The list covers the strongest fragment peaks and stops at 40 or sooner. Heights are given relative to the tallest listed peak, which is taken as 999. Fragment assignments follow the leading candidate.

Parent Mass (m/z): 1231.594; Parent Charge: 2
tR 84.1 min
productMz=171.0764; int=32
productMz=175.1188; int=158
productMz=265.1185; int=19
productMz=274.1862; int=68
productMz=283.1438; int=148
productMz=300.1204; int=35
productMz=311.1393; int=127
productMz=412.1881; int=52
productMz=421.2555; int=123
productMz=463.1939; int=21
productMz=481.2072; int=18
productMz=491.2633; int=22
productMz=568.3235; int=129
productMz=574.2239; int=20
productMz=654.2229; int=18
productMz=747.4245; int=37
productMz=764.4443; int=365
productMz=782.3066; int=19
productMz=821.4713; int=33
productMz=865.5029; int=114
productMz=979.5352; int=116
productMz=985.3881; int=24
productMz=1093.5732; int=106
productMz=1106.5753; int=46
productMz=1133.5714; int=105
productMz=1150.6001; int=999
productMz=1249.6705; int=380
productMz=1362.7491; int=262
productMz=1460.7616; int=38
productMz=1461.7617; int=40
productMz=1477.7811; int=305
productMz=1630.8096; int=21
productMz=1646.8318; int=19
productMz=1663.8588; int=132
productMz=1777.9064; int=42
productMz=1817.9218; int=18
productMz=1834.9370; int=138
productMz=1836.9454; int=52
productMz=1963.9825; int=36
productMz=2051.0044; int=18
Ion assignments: 1150.6001 -> y10+; 1249.6705 -> y11+; 764.4443 -> y6+; 1477.7811 -> y13+; 1362.7491 -> y12+; 175.1188 -> y1+; 283.1438 -> a2+; 1834.9370 -> y16+; 1663.8588 -> y14+; 568.3235 -> y4+; 311.1393 -> b2+; 421.2555 -> y3+; 979.5352 -> y8+; 865.5029 -> y7+; 1093.5732 -> y9+; 1133.5714 -> y10-NH3+; 274.1862 -> y2+; 412.1881 -> b3+; 1777.9064 -> y15+; 1461.7617 -> y13-NH3+ M+1; 1460.7616 -> y13-NH3+; 747.4245 -> y6-NH3+; 1963.9825 -> y17+; 491.2633 -> int PVFF; 265.1185 -> int YT; 782.3066 -> b7-NH3+; 1646.8318 -> y14-NH3+; 2051.0044 -> y18+; 481.2072 -> b4-H2O+
Best hit: FYTSEGNWDLVGNNTPVFFVR
Probability correct: 99%
Competing matches: none in contention
Modifications: none
Calculated monoisotopic mass: 2461.1703 Da
Share of listed intensity explained: 93%
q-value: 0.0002
Observed mass: 2461.173 Da

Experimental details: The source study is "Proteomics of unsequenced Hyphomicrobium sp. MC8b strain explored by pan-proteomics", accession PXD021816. The sample originates from Hyphomicrobium sp. MC8b. Sample details: strain: MC8b; material: cells; medium: mineral minimal medium; time: exponential phase; genome: PRJEB40967. Proteolysis was carried out with trypsin. Which instrument? Q Exactive HF.